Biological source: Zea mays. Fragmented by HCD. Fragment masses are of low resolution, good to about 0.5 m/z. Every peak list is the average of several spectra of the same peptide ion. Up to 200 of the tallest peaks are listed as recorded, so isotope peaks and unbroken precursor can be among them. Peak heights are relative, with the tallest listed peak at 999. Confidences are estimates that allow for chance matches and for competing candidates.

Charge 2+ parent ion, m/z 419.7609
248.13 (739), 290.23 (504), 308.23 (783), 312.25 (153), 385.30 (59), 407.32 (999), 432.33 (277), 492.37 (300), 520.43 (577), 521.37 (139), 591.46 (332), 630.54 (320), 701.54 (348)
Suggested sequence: HAVVIATK
Certainty: 99%
Modified residues: none
Formula: C38H67N11O10
Theoretical neutral mass: 837.5072 Da
Order not shown by the fragments: T7-K8
Assigned peaks: y2+ = 248.13, b3-H2O+ = 290.23, b3+ = 308.23, b4+ = 407.32, y4+ = 432.33, b5+ = 520.43, b5+ isotope = 521.37, b6+ = 591.46, y6+ = 630.54, y7+ = 701.54